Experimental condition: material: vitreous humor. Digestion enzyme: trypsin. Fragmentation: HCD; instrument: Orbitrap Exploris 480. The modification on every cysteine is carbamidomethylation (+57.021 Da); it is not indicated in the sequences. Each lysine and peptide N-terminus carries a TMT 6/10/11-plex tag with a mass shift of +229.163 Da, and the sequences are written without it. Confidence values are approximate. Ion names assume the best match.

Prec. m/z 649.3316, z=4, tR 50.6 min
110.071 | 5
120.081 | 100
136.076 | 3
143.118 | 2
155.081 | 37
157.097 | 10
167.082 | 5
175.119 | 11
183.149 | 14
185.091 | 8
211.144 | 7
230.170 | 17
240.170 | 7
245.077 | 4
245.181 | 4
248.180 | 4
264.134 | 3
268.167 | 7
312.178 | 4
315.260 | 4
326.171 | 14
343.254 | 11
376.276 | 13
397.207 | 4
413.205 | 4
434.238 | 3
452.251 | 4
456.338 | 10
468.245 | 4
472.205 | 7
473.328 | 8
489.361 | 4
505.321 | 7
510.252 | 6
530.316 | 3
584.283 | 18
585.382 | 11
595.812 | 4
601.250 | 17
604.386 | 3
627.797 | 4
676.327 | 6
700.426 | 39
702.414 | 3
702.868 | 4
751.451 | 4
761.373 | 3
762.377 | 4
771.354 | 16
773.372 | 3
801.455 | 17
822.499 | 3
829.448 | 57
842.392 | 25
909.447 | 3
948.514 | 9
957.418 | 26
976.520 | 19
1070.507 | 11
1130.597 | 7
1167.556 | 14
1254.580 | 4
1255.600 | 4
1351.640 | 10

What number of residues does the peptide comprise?
A total of 21 residues.

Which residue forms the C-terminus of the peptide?
Arginine, written R.

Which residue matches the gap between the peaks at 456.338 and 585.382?
Observed difference: 129.044. Matching residue: glutamine (Q) with deamidation. Residue mass: 129.043.

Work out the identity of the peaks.
m/z 110.071: Imm-H
m/z 120.081: Imm-F
m/z 155.081: int. PG
m/z 157.097: int. PS-CO
m/z 167.082: int. PS-H2O
m/z 175.119: y1
m/z 183.149: int. IP-CO
m/z 185.091: int. PS
m/z 211.144: int. IP
m/z 230.170: whole tag
m/z 245.077: int. Q[Deamidated]D
m/z 268.167: int. PGI
m/z 312.178: y2
m/z 315.260: a1
m/z 326.171: int. PLD
m/z 343.254: b1
m/z 397.207: int. PLDA
m/z 413.205: int. SPLD
m/z 452.251: int. PGIPS
m/z 456.338: b2
m/z 468.245: int. PLDAA
m/z 472.205: y3
m/z 510.252: int. PSPLD
m/z 584.283: y10++
m/z 585.382: b3
m/z 601.250: y4
m/z 627.797: y11++
m/z 676.327: y12++
m/z 761.373: y14++
m/z 771.354: y6
m/z 801.455: a5
m/z 829.448: b5
m/z 842.392: y7
m/z 957.418: y8
m/z 976.520: b6
m/z 1070.507: y9
m/z 1130.597: b8
m/z 1167.556: y10
m/z 1254.580: y11
m/z 1351.640: y12

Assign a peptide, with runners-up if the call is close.
LLQ[Deamidated]DEFPGIPSPLDAAVECHR, high, 99%

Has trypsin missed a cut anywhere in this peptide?
The peptide contains none.

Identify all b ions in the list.
b1, b2, b3, b5, b6 and b8.

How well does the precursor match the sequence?
The error is -2.9 ppm, given a calculated m/z of 649.3335.